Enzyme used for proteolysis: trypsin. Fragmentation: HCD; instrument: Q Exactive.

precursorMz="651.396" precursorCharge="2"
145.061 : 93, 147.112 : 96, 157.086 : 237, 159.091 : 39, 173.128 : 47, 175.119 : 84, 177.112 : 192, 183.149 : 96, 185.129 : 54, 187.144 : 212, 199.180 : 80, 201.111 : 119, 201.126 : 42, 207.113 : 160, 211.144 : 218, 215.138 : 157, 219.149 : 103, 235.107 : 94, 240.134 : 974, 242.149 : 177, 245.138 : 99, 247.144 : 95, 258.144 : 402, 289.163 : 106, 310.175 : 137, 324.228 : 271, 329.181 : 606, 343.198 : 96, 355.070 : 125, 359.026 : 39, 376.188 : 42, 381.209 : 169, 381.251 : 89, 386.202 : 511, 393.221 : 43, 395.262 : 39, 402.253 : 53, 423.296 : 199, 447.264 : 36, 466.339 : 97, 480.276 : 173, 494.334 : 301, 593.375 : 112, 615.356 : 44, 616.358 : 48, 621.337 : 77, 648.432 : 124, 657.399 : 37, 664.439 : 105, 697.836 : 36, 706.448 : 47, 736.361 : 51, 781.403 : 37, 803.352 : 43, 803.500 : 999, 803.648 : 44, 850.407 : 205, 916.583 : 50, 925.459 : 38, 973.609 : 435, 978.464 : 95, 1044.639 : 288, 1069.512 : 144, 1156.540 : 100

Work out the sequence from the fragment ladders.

The precursor, m/z 651.396 with charge state 2+, has neutral mass 1300.777 Da.

Start at 19.018 (water plus a proton) and follow the y series from the C-terminus:
y1 147.112: +128.094 = K
y2 310.175: +163.063 = Y
y3 381.209: +71.034 = A
y4 480.276: +99.067 = V
y6 706.448: +226.172 = maybe L/I + L/I
y7 803.500: +97.052 = P
y8 916.583: +113.083 = L/I
y9 973.609: +57.026 = G
y10 1044.639: +71.030 = A
Step from the last y ion to MH+: 257.15 = a gap, perhaps E + K, or R + T

From the N-terminus, the b series, with one proton (1.007) as its origin:
b(n) 145.061: +144.054 = a gap, perhaps G + S
b(n) 258.144: +113.083 = L/I
b(n) 329.181: +71.037 = A
b(n) 386.202: +57.021 = G

Reading, N- to C-terminus: (144.054 Da)LAGLP(226.172 Da)VAYK (unresolved stretches are given as masses). L = Leu or Ile.

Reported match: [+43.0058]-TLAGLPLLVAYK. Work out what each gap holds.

[+43.0058]-T accounts for the 144.054 gap (calc. 144.053).
LL accounts for the 226.172 gap (calc. 226.168).
Its calculated mass is 1300.775 Da, and the precursor gives 1300.777.

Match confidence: 0.90
Ions assigned: y1+ +K at 147.112, y2+ +Y at 310.175, y3+ +A at 381.209, y4+ +V at 480.276, y6+ +LL at 706.448, y7+ +P at 803.500, y7++ at 402.253, y8+ +L at 916.583, y9+ +G at 973.609, y10+ +A at 1044.639, b1+ +[+43.0058]-T at 145.061, b2+ +L at 258.144, b3+ +A at 329.181, b4+ +G at 386.202, b2-H2O+ at 240.134, LP-CO internal at 183.149, LA internal at 185.129, AY-CO internal at 207.113, LP internal at 211.144, AY internal at 235.107, LAG internal at 242.149, LPL internal at 324.228, GLPL internal at 381.251, PLLV internal at 423.296, PLLVA internal at 494.334, PLLVAY internal at 657.399